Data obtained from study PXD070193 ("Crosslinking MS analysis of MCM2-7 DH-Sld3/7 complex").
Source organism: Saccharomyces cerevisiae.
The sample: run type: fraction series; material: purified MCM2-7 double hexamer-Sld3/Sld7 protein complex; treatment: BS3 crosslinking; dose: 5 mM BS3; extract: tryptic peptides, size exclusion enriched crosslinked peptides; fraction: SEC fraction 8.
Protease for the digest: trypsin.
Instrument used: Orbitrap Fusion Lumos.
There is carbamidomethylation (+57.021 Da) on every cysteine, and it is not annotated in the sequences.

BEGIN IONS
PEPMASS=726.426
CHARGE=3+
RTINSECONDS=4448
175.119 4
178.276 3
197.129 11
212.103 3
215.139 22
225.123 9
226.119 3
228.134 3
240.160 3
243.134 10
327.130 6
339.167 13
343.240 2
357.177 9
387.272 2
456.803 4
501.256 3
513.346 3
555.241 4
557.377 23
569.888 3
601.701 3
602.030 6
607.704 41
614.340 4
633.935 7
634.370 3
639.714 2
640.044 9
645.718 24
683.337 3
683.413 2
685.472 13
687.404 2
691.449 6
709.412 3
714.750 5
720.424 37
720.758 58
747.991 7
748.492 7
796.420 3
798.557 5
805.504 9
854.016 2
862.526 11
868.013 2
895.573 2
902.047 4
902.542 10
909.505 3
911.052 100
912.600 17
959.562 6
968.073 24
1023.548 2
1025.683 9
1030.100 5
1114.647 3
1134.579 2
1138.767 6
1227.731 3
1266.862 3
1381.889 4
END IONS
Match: ELNPNDIDKLINLKGLVLR
Posterior probability: 99%
PTMs: none; Chemical formula: C97H169N27O29; Monoisotopic mass: 2176.2580 Da; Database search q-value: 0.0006; Protein: DNA replication licensing factor MCM4 (MCM4, P30665); Organism: Saccharomyces cerevisiae; Precursor neutral mass: 2176.256 Da; Residues whose order the peaks leave open: G15-L16, V17-L18
Matched peaks: 175.119 is y1, 387.272 is y3, 557.377 is y5, 685.472 is y6, 343.240 is y6++, 798.557 is y7, 912.600 is y8, 456.803 is y8++, 1025.683 is y9, 513.346 is y9++, 1138.767 is y10, 569.888 is y10++, 1266.862 is y11, 633.935 is y11++, 1381.889 is y12, 691.449 is y12++, 747.991 is y13++, 805.504 is y14++, 862.526 is y15++, 911.052 is y16++, 607.704 is y16+++, 968.073 is y17++, 645.718 is y17+++, 683.413 is y18+++, 243.134 is b2, 357.177 is b3, 895.573 is y8-NH3, 854.016 is y15-NH3++, 902.047 is y16-H2O++, 902.542 is y16-NH3++, 959.562 is y17-NH3++, 225.123 is b2-H2O, 339.167 is b3-H2O, 1134.579 is b10-H2O, 215.139 is a2, 720.424 is parent-H2O+++, 720.758 is parent-NH3+++, 212.103 is int NP, 228.134 is int LN, 327.130 is int PND, 555.241 is int PNDID, 683.337 is int PNDIDK, 748.492 is y13++ isotope